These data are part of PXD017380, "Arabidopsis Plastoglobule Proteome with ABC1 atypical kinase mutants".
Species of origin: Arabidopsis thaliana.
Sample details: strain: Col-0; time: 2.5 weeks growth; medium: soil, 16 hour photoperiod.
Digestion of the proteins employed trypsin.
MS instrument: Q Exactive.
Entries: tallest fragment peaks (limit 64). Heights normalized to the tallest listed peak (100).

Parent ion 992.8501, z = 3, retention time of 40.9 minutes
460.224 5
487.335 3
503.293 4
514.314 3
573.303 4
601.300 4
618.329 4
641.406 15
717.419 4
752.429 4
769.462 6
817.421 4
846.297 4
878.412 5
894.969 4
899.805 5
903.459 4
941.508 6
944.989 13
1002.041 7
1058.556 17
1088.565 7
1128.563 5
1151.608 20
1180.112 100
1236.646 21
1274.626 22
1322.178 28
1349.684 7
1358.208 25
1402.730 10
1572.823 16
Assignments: y7 = 641.406, y8 +Q = 769.462, y10 +GD = 941.508, y13 +DAF = 1274.626, y14 +K = 1402.730, y16 +GL = 1572.823, y21^2 = 1058.556, y22^2 +W = 1151.608, y23^2 +G = 1180.112, y24^2 +L = 1236.646, y26^2 +GN = 1322.178, b6 = 618.329, b10 = 1088.565, b18^2 = 944.989, y8-17 = 752.429, b6-17 = 601.300
Peptide call: VYAGNLGWNLTSQGLKDAFGDQPGVLGAK (very likely, 90%)
Calculated mass: 2975.5141 Da
Share of listed intensity explained: 76%
Stretches of unproven order: V1-A3, G4-N5, N9-L10, T11-Q13, G14-L15, D17-A18, G20-D21, P23-K29